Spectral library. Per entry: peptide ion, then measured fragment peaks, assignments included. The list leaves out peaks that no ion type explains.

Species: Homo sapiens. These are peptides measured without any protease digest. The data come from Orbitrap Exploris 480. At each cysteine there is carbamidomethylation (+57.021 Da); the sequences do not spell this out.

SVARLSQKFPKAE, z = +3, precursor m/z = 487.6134
1) 102.055/11 [immonium E]
2) 120.081/18 [immonium F]
3) 130.050/10 [y1-H2O]
4) 148.061/28 [y1]
5) 159.113/100 [a2]
6) 187.108/24 [b2]
7) 219.098/15 [y2]
8) 226.155/37 [internal PK]
9) 347.194/9 [y3]
10) 444.247/60 [y4]
11) 481.941/20 [precursor-NH3+++]
12) 500.292/14 [b9-H2O++]
13) 509.296/26 [b9++]
14) 591.315/31 [y5]
15) 614.365/11 [b6]
16) 621.868/12 [b11++]
17) 629.355/14 [y11-NH3++]
18) 637.866/69 [y11++]
19) 657.390/12 [b12++]
20) 719.410/10 [y6]
21) 742.423/30 [b7]
22) 870.522/12 [b8]
23) 1017.586/9 [b9]
Confidence: 99%